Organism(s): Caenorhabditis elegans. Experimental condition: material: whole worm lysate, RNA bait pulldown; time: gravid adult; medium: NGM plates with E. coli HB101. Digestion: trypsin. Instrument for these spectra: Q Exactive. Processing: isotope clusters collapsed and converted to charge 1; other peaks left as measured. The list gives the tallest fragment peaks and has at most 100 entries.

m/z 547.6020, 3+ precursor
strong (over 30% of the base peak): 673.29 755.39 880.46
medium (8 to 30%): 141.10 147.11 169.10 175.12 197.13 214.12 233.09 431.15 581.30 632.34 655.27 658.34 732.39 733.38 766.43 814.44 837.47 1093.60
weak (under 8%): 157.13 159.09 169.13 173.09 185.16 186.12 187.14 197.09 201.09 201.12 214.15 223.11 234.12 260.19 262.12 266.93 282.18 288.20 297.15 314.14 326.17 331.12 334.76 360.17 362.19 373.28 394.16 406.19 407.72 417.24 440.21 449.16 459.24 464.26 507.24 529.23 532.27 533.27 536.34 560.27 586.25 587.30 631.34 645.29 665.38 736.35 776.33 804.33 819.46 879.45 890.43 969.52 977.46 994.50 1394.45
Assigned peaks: 147.11: y1 +K; 260.19: y2 +I; 373.28: y3 +L; 187.14: y3^2; 536.34: y4 +Y; 665.38: y5 +E; 766.43: y6 +T; 837.47: y7 +A; 529.23: b5; 586.25: b6 +G; 673.29: b7 +S; 804.33: b8 +M; 819.46: y7-18; 655.27: b7-18; 394.16: b8-17^2; 645.29: a7; 776.33: a8
ID: DRAADGSMATEYLIK - very high, 99%
Precursor error: -2.1 ppm; Intensity explained: 21%; Cleavages seen: 10 of 14; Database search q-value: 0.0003; Species: Caenorhabditis elegans; Measured neutral mass: 1639.784 Da